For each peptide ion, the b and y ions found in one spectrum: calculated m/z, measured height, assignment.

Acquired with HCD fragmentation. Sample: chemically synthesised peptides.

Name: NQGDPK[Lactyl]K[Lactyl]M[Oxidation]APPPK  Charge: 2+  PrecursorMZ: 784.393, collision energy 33
147.1128 12 y1
243.1088 18 b2
244.1656 53 y2
300.1302 100 b3
341.2183 28 y3
415.1572 8 b4
438.2711 51 y4
509.3082 8 y5
577.3179 39 y9++
656.3436 12 y6
856.4597 14 y7
1056.5758 5 y8
1153.6285 47 y9
1325.6770 17 y11

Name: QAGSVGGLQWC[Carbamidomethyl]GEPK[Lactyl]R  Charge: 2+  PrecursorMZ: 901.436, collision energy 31
175.1190 58 y1
200.1030 20 b2
257.1244 33 b3
344.1565 35 b4
443.2249 17 b5
472.2878 100 y3
500.2463 3 b6
601.3304 4 y4
651.8166 13 y10++
658.3519 48 y5
798.4105 14 b9
818.3825 1 y6
1144.5204 5 b11
1302.6260 8 y10
1359.6473 13 y11
1602.7693 1 y14

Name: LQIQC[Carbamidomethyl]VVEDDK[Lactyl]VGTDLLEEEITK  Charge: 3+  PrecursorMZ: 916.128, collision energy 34
147.1128 25 y1
242.1499 75 b2
248.1605 31 y2
355.2340 10 b3
361.2445 16 y3
483.2926 8 b4
490.2871 26 y4
619.3297 34 y5
748.3723 39 y6
861.4564 40 y7
974.5405 18 y8
1089.5674 18 y9
1190.6151 14 y10
1247.6366 100 y11
1346.7050 37 y12

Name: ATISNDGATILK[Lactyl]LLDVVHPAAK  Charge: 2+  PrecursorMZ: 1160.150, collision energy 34
147.1128 6 y1
173.0921 10 b2
218.1499 17 y2
286.1761 5 b3
289.1870 14 y3
373.2082 6 b4
386.2398 100 y4
523.2987 41 y5
602.2780 6 b6
622.3671 19 y6
659.2995 7 b7
721.4355 22 y7
730.3366 3 b8
831.3843 3 b9
836.4625 22 y8
949.5466 24 y9
1062.6306 32 y10
1262.7467 32 y11
1375.8308 38 y12
1488.9148 13 y13
1589.9625 18 y14
1660.9996 3 y15
1718.0211 7 y16
1833.0480 5 y17

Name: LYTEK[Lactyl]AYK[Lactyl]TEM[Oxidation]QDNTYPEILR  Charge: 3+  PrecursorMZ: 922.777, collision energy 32
175.1190 55 y1
277.1547 18 b2
288.2030 14 y2
314.1949 12 y5++
378.2024 4 b3
389.7027 2 b6++
401.2871 3 y3
530.3297 3 y4
571.2924 4 b8++
627.3824 100 y5
698.3323 10 y11++
707.3610 7 b5
778.3981 9 b6
790.4457 31 y6
813.3774 7 y13++
938.4195 3 b14++
941.4615 7 b7
988.9433 3 b15++
1005.5364 22 y8
1070.4750 1 b16++
1120.5634 18 y9
1183.5227 2 b18++
1195.0651 1 y18++
1240.0647 2 b19++
1248.6219 7 y10
1296.6067 7 b20++
1371.6678 2 b10
1395.6573 5 y11
1625.7476 1 y13
1646.7618 2 b12

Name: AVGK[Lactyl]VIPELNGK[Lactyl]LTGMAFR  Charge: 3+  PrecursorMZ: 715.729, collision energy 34
171.1128 9 b2
175.1190 16 y1
228.1343 4 b3
322.1874 8 y2
341.6707 1 y6++
393.2245 15 y3
398.2127 1 y7++
428.2504 32 b4
498.2708 1 y8++
524.2650 9 y4
527.3188 31 b5
581.2864 52 y5
640.3450 1 y11++
640.4028 27 b6
682.3341 100 y6
737.4556 1 b7
753.3927 11 y13++
795.4182 90 y7
809.9347 1 y14++
866.4982 9 b8
979.5823 5 b9
995.5342 13 y8
1037.5719 1 y18++
1052.5558 27 y9
1093.6252 2 b10
1150.6466 3 b11
1166.5986 21 y10
1279.6827 8 y11
1350.7627 2 b12
1408.7253 3 y12
1505.7781 5 y13

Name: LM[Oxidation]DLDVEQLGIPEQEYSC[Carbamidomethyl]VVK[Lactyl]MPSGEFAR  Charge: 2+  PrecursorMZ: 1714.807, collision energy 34
175.1190 13 y1
261.1267 11 b2
376.1537 20 b3
393.2245 15 y3
489.2378 7 b4
522.2671 8 y4
579.2885 7 y5
604.2647 15 b5
703.3331 7 b6
763.3734 100 y7
832.3757 8 b7
894.4138 32 y8
1094.5299 22 y9
1193.5983 13 y10